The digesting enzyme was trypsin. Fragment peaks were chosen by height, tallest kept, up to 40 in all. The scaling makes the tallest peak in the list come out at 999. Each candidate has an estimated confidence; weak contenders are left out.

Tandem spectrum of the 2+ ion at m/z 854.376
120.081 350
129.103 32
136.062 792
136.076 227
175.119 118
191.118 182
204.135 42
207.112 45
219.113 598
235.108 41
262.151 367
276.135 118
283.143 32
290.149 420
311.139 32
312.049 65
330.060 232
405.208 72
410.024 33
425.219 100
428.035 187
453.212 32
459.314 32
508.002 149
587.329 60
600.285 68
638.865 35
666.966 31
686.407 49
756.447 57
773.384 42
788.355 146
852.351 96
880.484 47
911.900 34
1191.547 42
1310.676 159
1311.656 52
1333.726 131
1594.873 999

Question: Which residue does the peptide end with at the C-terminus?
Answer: Lysine, symbol K.

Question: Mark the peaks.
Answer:
| m/z | ion |
|---|---|
| 204.135 | y2+ +GK |
| 405.208 | y4+ +SN |
| 852.351 | y8+ |
| 219.113 | b2+ +FA |
| 290.149 | b3+ +A |
| 453.212 | b4+ +Y |
| 600.285 | b5+ +F |
| 129.103 | y1-H2O+ |
| 788.355 | y8-CH4SO+ |
| 191.118 | a2+ |
| 262.151 | a3+ |
| 425.219 | a4+ |
| 120.081 | immonium F |
| 136.076 | immonium Y |

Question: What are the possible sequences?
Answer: FAAYFQQGNM[Oxidation]ESNGK
Est. probability: 99%

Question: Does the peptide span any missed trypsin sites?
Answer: Missed sites: 0.

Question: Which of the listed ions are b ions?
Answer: b2, b3, b4 and b5.

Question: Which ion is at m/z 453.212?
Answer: The peak at m/z 453.212 belongs to b4+, i.e. the first 4 residues (FAAY), charge 1+.

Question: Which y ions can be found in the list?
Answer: y2, y4 and y8.